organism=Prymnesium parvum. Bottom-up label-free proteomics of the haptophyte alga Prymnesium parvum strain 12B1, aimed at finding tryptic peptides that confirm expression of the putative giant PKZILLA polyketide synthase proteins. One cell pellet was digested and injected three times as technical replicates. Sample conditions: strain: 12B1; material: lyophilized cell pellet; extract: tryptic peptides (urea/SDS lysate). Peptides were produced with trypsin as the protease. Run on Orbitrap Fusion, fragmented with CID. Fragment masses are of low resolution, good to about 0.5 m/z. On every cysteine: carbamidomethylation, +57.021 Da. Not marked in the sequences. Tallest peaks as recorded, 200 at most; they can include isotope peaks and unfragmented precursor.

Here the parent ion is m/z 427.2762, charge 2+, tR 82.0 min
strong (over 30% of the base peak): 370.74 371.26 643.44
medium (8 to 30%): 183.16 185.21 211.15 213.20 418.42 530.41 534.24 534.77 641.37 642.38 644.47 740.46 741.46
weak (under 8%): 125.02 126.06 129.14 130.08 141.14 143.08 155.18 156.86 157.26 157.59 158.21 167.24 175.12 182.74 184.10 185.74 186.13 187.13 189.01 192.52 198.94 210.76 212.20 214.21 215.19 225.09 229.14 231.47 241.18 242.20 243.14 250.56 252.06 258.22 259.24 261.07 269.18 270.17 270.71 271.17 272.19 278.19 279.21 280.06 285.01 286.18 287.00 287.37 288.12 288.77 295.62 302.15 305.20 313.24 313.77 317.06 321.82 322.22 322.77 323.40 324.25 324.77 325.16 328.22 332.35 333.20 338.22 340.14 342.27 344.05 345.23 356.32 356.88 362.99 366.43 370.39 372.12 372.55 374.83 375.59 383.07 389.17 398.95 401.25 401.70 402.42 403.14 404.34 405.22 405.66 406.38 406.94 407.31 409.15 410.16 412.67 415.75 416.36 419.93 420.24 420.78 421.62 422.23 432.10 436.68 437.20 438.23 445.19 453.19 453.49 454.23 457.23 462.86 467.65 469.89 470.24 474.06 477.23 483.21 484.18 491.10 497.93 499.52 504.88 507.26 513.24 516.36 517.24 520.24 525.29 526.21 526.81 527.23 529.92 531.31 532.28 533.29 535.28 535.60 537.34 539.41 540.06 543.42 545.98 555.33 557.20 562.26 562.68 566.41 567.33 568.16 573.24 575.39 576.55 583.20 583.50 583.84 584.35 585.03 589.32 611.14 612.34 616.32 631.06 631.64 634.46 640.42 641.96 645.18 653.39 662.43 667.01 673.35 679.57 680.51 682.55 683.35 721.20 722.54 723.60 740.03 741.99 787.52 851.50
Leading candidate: IPLELLR
Probability correct: 99%
Lower-ranked matches: none in contention
PTMs: none
Elemental formula: C40H72N10O10
Identified fragments:
| m/z | ion |
|---|---|
| 175.12 | y(1) |
| 183.16 | a(2) |
| 211.15 | b(2) |
| 288.12 | y(2) |
| 322.22 | y(5)^2+ |
| 324.25 | b(3) |
| 370.74 | y(6)^2+ |
| 401.25 | y(3) |
| 418.42 | p-H2O^2+ |
| 453.19 | b(4) |
| 530.41 | y(4) |
| 531.31 | y(4) 13C |
| 643.44 | y(5) |
| 644.47 | y(5) 13C |
| 740.46 | y(6) |
| 741.46 | y(6) 13C |